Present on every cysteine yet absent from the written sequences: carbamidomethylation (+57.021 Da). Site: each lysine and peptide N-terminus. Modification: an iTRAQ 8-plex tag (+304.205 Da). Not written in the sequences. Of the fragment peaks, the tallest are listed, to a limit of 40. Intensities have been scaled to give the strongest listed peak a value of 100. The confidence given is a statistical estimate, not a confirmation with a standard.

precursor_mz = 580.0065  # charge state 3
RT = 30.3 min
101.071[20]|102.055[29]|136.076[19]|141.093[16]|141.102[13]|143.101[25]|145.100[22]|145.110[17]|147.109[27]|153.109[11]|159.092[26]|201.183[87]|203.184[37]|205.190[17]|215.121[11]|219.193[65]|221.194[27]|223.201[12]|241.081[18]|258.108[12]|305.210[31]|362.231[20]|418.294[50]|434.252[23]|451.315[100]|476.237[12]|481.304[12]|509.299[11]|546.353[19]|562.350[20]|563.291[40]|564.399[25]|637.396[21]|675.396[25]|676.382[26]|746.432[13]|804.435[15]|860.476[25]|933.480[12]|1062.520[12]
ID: LQEANLQWK
Match confidence: near certain
Could also be: none in contention
Modified residues: only the fixed ones; Formula: C65[13C]14H128N20[15N]2O21; Theoretical neutral mass: 1737.0035 Da; Error: -3.3 ppm; Matched intensity: 35%; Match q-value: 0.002; Protein: Large ribosomal subunit protein bL28 (rpmB, B0JLJ8); Measured neutral mass: 1736.998 Da; Residues whose order the peaks leave open: L6-Q7
Fragment annotation:
- Q immonium, 101.071
- E immonium, 102.055
- W immonium, 159.092
- whole tag, 305.210
- b1, 418.294
- y1, 451.315
- b2, 546.353
- y2, 637.396
- b3, 675.396
- b4, 746.432
- b5, 860.476

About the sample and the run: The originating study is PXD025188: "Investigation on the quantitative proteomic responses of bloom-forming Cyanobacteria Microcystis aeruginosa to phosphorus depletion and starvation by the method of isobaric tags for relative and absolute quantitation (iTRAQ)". Sample species: Microcystis aeruginosa. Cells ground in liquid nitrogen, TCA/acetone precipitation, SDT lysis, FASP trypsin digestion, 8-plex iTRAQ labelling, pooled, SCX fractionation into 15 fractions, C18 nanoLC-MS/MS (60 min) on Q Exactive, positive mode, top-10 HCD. Sample conditions: strain: FACHB-905; material: cells; medium: BG-11 with varied phosphorus; time: 7 days; mixed conditions: phosphorus 5.4 mg/L (2 replicates), 0.054 mg/L (3 replicates), 0 mg/L (3 replicates); fraction: SCX fraction 7. The digest was prepared with trypsin. The fragmentation method was HCD, and the measurements were made on Q Exactive HF.